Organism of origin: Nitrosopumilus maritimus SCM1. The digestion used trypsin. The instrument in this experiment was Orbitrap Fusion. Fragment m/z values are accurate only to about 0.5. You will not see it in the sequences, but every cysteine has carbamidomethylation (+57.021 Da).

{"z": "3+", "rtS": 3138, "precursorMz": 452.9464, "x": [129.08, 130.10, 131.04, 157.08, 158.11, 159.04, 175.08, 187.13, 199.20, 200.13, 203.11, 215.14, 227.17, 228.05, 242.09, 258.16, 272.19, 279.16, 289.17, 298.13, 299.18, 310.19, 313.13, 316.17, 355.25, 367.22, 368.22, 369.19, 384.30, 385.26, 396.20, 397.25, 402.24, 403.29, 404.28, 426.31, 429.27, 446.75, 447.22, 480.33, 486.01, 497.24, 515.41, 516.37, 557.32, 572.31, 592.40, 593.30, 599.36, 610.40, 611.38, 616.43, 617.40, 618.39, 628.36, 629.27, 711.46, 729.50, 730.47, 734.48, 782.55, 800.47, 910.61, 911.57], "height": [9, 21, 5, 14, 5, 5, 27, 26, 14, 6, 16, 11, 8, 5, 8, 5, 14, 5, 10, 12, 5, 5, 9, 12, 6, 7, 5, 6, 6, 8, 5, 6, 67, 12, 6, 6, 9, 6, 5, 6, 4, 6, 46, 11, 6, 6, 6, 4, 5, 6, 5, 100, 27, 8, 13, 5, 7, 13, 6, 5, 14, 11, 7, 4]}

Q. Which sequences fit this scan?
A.
#1 TTILQALTLLNR - near certain

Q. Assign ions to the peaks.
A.
| m/z | ion |
|---|---|
| 157.08 | y1-H2O |
| 175.08 | y1 |
| 203.11 | b2 |
| 215.14 | b4++ |
| 258.16 | y4++ |
| 272.19 | y2-NH3 |
| 289.17 | y2 |
| 298.13 | b3-H2O |
| 316.17 | b3 |
| 385.26 | y3-NH3 |
| 402.24 | y3 |
| 403.29 | y3 iso1 |
| 429.27 | b4 |
| 515.41 | y4 |
| 516.37 | y4 iso1 |
| 557.32 | b5 |
| 599.36 | y5-NH3 |
| 610.40 | b6-H2O |
| 616.43 | y5 |
| 617.40 | y5 iso1 |
| 628.36 | b6 or y11++ |
| 711.46 | y6-H2O |
| 729.50 | y6 |
| 730.47 | y6 iso1 |
| 800.47 | y7 |

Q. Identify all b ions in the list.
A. b2, b3, b4 and b5.

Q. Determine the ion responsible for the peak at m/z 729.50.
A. The ion at m/z 729.50 is y6, corresponding to the last 6 residues (LTLLNR), charge 1+.

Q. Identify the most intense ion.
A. m/z: 616.43 | Ion: y5 | Description: the last 5 residues (TLLNR), charge 1+

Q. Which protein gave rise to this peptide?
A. Endonuclease GajA/Old nuclease/RecF-like AAA domain-containing protein (Nmar_1398, A9A3N2), residues 37 to 48.